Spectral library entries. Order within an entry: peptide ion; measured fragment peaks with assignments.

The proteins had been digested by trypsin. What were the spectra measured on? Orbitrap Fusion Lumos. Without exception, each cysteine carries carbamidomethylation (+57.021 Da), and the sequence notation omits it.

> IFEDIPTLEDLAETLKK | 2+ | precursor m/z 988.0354
120.08 <13> immonium F, 129.10 <8> y1-18, 201.12 <5> internal-DI-28, 229.12 <4> internal-DI, 233.16 <38> a2, 245.08 <9> internal-ED, 261.16 <43> b2, 275.21 <4> y2, 277.12 <11> internal-FE, 329.22 <4>
342.20 <4>, 358.16 <10> internal-EDI, 390.20 <9> b3, 392.14 <46> internal-FED, 441.23 <7> internal-PTLE, 477.23 <13> a4, 489.34 <7> y4, 505.23 <47> b4, 538.25 <4>, 556.26 <13> internal-PTLED
573.29 <5>, 590.32 <7>, 618.39 <7>, 651.33 <4>, 669.34 <6> internal-PTLEDL, 689.42 <9> y6, 740.39 <5>, 802.50 <11> y7, 869.43 <7>, 917.52 <8> y8
952.46 <10>, 970.47 <8>, 1046.57 <9> y9, 1065.55 <6>, 1159.66 <8> y10, 1260.71 <8> y11, 1339.74 <11> y12-18, 1357.75 <100> y12, 1357.77 <13>, 1470.84 <4> y13
ID confidence: very high, 99%

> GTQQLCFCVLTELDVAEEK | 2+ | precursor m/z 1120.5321
101.07 <50> immonium Q, 129.10 <20> y1-18, 141.07 <32> b2-18, 146.09 <16>, 148.01 <16>, 149.47 <19>, 159.08 <23> b2, 178.22 <23>, 186.82 <19>, 192.57 <22>
214.15 <23>, 230.21 <23>, 240.10 <25>, 257.12 <56> internal-QQ, 258.14 <59> y2-18, 269.12 <53> b3-18, 276.15 <46> y2, 282.87 <24>, 304.16 <34>, 348.11 <23>
385.16 <23>, 387.19 <53> y3-18, 397.18 <28> b4-18, 415.19 <25> b4, 468.13 <38> internal-CFC, 476.24 <100> y4, 493.24 <27>, 575.30 <81> y5, 690.32 <40> y6, 803.42 <30> y7
932.45 <27> y8, 1033.50 <50> y9, 1146.58 <58> y10, 1405.65 <26>
ID confidence: very high, 99%

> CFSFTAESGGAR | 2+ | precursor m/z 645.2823
110.07 <3>, 120.08 <11> immonium F, 129.10 <2>, 133.04 <12> a1, 136.08 <2>, 161.04 <3>, 175.12 <6> y1, 189.10 <8>, 207.11 <4>, 217.10 <5>
233.13 <2>, 235.09 <5>, 235.11 <2>, 262.10 <2>, 263.08 <11>, 263.11 <2>, 280.11 <80> a2, 291.08 <2>, 308.11 <21> b2, 360.20 <4> y4
377.12 <18> b3-18, 382.13 <3>, 395.14 <21> b3, 430.21 <3> y5-17, 447.23 <18> y5, 516.24 <2>, 576.27 <15> y6, 594.98 <2>, 636.78 <3>, 642.39 <1>
647.31 <34> y7, 730.35 <4> y8-18, 731.34 <1>, 748.36 <54> y8, 877.43 <2>, 895.42 <39> y9, 964.45 <11> y10-18, 982.46 <100> y10, 1129.53 <7> y11, 1253.52 <3>
ID confidence: very high, 99%

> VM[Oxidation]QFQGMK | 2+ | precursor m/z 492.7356
101.07 <9> immonium Q, 104.05 <8> immonium M, 110.07 <7>, 120.08 <20> immonium F, 129.10 <37> y1-18, 130.09 <20> y1-17, 147.11 <46> y1, 155.12 <13>, 166.09 <100>, 183.11 <22> b2-64
215.14 <7>, 219.15 <22>, 226.16 <7>, 228.17 <7>, 244.17 <10>, 246.18 <53>, 247.11 <25> b2, 247.14 <54>, 248.14 <8>, 276.10 <11> internal-M[Oxidation]Q
278.15 <9> y2, 335.17 <32> y3, 387.17 <9>, 393.25 <19>, 434.69 <7> y7-17(2+), 444.18 <21>, 445.22 <8> y4-18, 446.20 <19> y4-17, 463.23 <19> y4, 610.30 <49> y5
650.32 <11>, 720.35 <21>, 721.33 <66> y6-17, 738.36 <68> y6, 786.36 <8>, 797.38 <12>, 821.40 <71> y7-64, 850.36 <15>, 885.39 <50> y7, 920.46 <34>
ID confidence: very high, 99%

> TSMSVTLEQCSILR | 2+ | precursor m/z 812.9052
104.05 <13> immonium M, 110.07 <32>, 147.11 <8>, 175.12 <12> y1, 189.09 <12> b2, 253.09 <8>, 273.13 <17>, 291.12 <10>, 301.13 <15>, 302.12 <7> b3-18
309.13 <7>, 347.23 <7>, 389.15 <10> b4-18, 413.20 <14>, 424.16 <13>, 430.18 <8>, 495.19 <8>, 558.27 <5>, 575.29 <13>, 648.35 <11> y5
756.30 <10>, 759.42 <36>, 760.44 <8>, 776.41 <24> y6, 852.36 <8>, 869.39 <14>, 905.45 <11> y7, 906.45 <35>, 976.43 <9>, 986.54 <8>
1019.54 <39>, 1120.58 <100>, 1133.62 <8>, 1204.66 <9>, 1218.64 <8> y10, 1220.65 <15>, 1305.69 <9> y11, 1307.69 <13>, 1456.73 <6>, 2303.11 <7>
ID confidence: very high, 99%

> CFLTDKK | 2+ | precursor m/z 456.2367
110.07 <8>, 120.08 <15> immonium F, 129.10 <86> y1-18, 130.09 <14> y1-17, 133.04 <21> a1, 136.08 <7>, 147.11 <19> y1, 159.11 <10>, 173.13 <30>, 175.12 <8>
186.12 <24>, 187.11 <7>, 189.10 <10>, 201.12 <19>, 226.12 <10>, 233.16 <7>, 244.13 <10>, 257.20 <8> y2-18, 263.08 <14>, 275.21 <48> y2
280.11 <90> a2, 302.13 <13>, 308.11 <30> b2, 328.17 <9>, 332.23 <13>, 349.19 <13>, 359.21 <18>, 390.23 <8> y3, 421.19 <8> b3, 491.28 <19> y4
495.29 <24>, 496.29 <39>, 604.37 <43> y5, 610.32 <15>, 611.32 <42>, 709.38 <9>, 710.39 <46>, 751.43 <11> y6, 796.42 <10>, 797.42 <100>
ID confidence: very high, 99%